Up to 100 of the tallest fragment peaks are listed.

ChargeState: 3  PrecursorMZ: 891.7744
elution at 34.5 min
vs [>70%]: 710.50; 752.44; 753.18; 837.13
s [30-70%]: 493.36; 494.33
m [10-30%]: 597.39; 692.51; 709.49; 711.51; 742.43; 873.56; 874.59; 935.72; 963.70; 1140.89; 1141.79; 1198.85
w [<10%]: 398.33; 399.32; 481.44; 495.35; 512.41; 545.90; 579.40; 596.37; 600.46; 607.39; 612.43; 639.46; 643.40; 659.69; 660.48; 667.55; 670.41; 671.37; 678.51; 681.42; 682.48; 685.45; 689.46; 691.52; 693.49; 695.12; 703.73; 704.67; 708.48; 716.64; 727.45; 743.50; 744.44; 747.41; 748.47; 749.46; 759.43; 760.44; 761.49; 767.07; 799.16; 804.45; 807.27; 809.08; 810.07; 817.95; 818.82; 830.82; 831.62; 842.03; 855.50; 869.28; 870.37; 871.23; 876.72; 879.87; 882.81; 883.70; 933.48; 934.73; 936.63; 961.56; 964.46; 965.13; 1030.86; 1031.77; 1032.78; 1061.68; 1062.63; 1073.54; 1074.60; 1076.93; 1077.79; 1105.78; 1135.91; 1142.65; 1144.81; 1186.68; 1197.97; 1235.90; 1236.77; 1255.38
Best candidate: NQN[Deamidated]LLTQQSIGAAGSQKEGPEGANLF (10%); alternatively N[Deamidated]QNLLTQQSIGAAGSQKEGPEGANLF (10%)
These differ only in where the modification sits.
Explained peaks (first sequence): 685.45 = b6; 747.41 = y7; 748.47 = y7 13C; 804.45 = y8; 933.48 = y9; 935.72 = b18^2; 1140.89 = b23^2; 1197.97 = b24^2

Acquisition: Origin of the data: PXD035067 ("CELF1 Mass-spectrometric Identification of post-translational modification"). The sample comes from Homo sapiens. Experimental condition: strain: MCF-10A; material: cells, GFP-CELF1 immunoprecipitate gel band; genotype: overexpression of GFP-tagged wild-type CELF1; extract: chymotrypsin digest. Protein digestion was performed with chymotrypsin. Note that the data were acquired on Orbitrap Fusion Lumos with CID fragmentation. The fragment scans are low resolution (about ±0.5 m/z).